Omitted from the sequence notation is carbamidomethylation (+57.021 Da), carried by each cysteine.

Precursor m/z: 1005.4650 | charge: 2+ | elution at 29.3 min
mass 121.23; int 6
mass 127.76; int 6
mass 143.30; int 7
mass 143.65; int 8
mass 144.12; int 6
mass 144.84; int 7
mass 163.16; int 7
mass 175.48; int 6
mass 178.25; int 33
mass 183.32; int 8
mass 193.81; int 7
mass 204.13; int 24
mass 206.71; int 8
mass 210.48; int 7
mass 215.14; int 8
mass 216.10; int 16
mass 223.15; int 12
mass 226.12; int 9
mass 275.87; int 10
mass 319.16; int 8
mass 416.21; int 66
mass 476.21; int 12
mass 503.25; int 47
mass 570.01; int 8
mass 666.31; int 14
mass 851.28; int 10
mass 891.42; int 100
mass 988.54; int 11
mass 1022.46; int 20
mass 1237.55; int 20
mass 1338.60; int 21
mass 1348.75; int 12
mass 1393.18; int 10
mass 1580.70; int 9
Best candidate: LTNTNQTSQMPQYSPDGK [high]
Modifications: none
Calculated mass: 2008.9160 Da
Bond coverage: 11 of 17
Marked peaks:
204.13  y_2
215.14  b_2
216.10  int. TN
226.12  int. PQ
319.16  y_3
416.21  y_4
476.21  int. PQYS
503.25  y_5
666.31  y_6
891.42  y_8
1022.46  y_9
1237.55  y_11
1338.60  y_12
1580.70  y_14

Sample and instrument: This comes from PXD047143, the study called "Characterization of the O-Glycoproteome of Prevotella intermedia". In terms of species, the sample is from Prevotella intermedia ATCC 25611 = DSM 20706. Experimental condition: strain: ATCC 25611. The proteins were cleaved with trypsin. The instrument used was Orbitrap Fusion Lumos.